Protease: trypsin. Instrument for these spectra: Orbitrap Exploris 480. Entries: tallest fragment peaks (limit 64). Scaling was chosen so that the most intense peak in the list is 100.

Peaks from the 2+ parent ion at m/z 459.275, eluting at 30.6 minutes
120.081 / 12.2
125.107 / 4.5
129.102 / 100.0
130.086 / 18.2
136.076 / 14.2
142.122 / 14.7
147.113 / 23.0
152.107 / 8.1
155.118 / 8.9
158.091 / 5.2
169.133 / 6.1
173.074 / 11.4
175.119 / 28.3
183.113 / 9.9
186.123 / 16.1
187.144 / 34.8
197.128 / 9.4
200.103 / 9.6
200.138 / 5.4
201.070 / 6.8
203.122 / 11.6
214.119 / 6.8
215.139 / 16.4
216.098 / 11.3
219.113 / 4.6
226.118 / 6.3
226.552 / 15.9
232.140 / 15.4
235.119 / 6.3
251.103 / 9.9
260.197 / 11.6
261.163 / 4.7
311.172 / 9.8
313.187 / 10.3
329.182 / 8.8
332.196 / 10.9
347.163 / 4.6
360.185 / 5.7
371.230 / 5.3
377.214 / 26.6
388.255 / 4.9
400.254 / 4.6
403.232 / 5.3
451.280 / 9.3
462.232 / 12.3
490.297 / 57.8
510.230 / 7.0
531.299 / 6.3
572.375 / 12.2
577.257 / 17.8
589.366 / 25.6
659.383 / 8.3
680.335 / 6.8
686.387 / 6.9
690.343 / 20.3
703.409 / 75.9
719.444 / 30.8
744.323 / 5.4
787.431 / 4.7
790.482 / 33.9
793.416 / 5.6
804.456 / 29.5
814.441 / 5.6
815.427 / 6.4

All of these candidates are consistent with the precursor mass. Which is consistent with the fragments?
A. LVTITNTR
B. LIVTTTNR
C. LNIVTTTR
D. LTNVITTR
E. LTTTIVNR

Option D: LTNVITTR.

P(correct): 99%
Explained peaks:
158.09	y1-NH3
175.12	y1
187.14	a2
197.13	b2-H2O
215.14	b2
311.17	b3-H2O
329.18	b3
360.19	y3-NH3
377.21	y3
490.30	y4
589.37	y5
686.39	y6-NH3
703.41	y6
787.43	y7-NH3
804.46	y7